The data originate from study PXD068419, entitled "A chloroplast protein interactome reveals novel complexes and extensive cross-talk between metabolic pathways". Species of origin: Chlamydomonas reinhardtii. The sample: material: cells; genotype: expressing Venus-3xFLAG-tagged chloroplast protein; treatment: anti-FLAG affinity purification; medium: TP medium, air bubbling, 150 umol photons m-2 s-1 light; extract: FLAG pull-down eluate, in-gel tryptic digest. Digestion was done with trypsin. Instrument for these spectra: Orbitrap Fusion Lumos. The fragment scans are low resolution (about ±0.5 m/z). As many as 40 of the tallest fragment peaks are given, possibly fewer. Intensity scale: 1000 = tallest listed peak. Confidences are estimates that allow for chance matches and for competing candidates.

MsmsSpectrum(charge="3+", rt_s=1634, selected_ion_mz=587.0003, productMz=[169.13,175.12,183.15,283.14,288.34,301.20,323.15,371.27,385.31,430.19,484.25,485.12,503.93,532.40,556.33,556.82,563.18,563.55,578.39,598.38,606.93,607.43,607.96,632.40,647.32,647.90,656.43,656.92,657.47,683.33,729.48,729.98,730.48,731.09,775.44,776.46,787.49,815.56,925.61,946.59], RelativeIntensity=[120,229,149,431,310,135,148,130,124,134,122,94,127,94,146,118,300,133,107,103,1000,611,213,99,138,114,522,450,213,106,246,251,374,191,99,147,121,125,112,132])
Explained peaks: 175.12 is y1, 288.34 is y2, 632.40 is y5, 729.48 is y6, 556.33 is y9++, 606.93 is y10++, 656.43 is y11++, 729.98 is y12++, 815.56 is y14++, 301.20 is b3, 169.13 is b2-H2O, 283.14 is b3-H2O, 430.19 is b4-H2O
Leading candidate: EGNFVTIRLPSKEIR (confidence 0.99)
Modified residues: none | Chemical formula: C78H131N23O23 | Monoisotopic mass: 1757.9788 Da | Intensity explained: 44% | Bond coverage: 9 of 14 | From protein: Large ribosomal subunit protein uL2c (rpl2, Q8HTL2) | Protein's organism: Chlamydomonas reinhardtii | Precursor neutral mass: 1757.979 Da